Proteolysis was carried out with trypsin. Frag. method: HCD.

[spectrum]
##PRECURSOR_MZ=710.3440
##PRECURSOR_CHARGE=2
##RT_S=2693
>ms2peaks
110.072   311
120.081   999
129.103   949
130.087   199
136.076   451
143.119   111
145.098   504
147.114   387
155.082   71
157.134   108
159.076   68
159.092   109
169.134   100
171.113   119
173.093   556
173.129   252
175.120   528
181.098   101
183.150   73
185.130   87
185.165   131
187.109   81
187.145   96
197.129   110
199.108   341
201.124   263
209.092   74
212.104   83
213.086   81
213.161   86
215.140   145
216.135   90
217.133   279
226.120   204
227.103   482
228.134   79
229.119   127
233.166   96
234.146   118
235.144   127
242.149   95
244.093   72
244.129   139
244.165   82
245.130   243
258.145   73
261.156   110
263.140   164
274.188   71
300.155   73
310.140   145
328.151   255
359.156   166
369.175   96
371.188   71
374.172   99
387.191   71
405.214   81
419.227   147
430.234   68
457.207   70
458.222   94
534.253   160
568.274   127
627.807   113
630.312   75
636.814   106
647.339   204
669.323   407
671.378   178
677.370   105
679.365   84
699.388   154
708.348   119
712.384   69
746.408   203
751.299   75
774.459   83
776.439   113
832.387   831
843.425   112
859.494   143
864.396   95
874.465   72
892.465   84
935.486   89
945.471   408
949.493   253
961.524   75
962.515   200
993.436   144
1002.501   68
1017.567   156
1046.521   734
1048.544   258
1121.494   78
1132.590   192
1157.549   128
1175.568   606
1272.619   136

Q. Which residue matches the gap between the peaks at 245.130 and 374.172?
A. The step is 129.042; glutamate (E) has residue mass 129.043 and matches it.

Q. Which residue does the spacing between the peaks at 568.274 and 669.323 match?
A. Gap 101.049: threonine (T), residue mass 101.048.

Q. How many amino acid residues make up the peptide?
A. 11 amino acid residues.

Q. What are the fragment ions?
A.
y1 +R	175.120
y3 +TE	405.214
y4 +Y	568.274
y5 +T	669.323
y6 +Y	832.387
y7 +L	945.471
y8 +T	1046.521
y9 +E	1175.568
y10 +P	1272.619
y10²⁺	636.814
b2 +FP	245.130
b3 +E	374.172
y9-H2O	1157.549
y10-H2O²⁺	627.807
b4-H2O	457.207
a2	217.133
internal PET-H2O	310.140
internal PET	328.151
immonium F	120.081
immonium Y	136.076

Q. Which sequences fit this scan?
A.
1. FPETLYTYTER	99%

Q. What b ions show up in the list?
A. b2 and b3.